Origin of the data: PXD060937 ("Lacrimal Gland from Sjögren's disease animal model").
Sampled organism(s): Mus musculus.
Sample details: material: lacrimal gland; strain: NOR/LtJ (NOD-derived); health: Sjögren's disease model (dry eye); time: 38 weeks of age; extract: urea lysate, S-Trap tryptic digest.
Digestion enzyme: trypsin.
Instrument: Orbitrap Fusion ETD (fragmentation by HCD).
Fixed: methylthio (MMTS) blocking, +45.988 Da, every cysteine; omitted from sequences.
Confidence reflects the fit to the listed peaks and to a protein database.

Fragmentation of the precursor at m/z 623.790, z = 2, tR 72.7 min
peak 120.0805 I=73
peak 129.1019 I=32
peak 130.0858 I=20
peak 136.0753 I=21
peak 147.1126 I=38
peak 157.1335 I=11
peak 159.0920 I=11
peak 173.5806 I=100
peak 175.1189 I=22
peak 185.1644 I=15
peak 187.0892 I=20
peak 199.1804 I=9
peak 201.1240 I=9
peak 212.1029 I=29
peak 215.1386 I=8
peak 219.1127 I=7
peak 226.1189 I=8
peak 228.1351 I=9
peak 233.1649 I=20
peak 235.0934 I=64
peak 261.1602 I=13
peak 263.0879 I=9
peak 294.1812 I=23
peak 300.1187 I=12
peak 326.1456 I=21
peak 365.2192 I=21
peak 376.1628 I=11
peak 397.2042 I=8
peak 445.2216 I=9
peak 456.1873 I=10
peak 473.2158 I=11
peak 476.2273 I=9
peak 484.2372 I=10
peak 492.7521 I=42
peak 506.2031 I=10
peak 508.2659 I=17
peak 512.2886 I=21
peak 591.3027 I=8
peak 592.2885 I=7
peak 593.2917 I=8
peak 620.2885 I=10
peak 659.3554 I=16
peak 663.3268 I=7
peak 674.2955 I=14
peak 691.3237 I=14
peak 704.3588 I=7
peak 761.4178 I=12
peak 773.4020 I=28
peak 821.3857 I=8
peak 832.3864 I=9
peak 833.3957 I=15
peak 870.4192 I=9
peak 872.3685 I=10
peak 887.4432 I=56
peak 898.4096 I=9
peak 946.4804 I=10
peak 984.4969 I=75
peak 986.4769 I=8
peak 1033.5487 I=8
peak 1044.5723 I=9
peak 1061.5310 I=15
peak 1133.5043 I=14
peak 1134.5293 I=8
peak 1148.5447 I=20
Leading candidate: ICPNNFFAFK
Estimated probability: 99%
Runners-up: none close
Calculated mass: 1245.5675 Da
Intensity explained: 55%
Taxon: Mus musculus
Order not shown by the fragments: none
Marked peaks: F immonium at 120.0805, y1-H2O at 129.1019, y1-NH3 at 130.0858, y1 at 147.1126, internal-PN at 212.1029, internal-FA at 219.1127, a2 at 235.0934, b2 at 263.0879, y2 at 294.1812, internal-PNN at 326.1456, y3 at 365.2192, internal-NNF at 376.1628, internal-PNNF at 473.2158, y8-NH3++ at 484.2372, y8++ at 492.7521, y4 at 512.2886, internal-PNNFF at 620.2885, y5 at 659.3554, internal-PNNFFA at 691.3237, y6 at 773.4020, y7-NH3 at 870.4192, y7 at 887.4432, y8 at 984.4969, y9 at 1133.5043